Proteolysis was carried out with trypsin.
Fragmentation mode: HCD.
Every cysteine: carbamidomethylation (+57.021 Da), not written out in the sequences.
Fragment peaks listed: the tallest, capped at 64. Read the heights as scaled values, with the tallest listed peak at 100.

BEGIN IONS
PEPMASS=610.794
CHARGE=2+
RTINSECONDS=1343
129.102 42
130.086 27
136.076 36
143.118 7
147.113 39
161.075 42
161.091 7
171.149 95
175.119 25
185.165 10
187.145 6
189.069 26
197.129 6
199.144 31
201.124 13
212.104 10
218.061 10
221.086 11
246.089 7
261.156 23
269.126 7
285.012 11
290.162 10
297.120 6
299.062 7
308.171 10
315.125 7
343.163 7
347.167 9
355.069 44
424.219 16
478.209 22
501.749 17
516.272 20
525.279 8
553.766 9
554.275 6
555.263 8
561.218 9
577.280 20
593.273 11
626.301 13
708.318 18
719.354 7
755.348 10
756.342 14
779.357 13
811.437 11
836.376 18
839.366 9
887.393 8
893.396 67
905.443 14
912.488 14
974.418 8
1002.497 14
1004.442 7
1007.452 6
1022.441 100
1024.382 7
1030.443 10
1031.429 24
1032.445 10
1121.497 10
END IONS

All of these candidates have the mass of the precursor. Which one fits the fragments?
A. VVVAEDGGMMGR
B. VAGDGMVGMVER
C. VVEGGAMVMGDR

C

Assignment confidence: 99%
Annotated peaks: y10 = 1022.441, a2 = 171.149, y9 = 893.396, internal-MG-CO = 161.075, b2 = 199.144, internal-MG = 189.069, y1 = 175.119, y4 = 478.209, y5 = 577.280, y6 = 708.318, y8 = 836.376, b5-H2O = 424.219, b7-H2O = 626.301, y7 = 779.357, y3 = 347.167, internal-VEGG = 343.163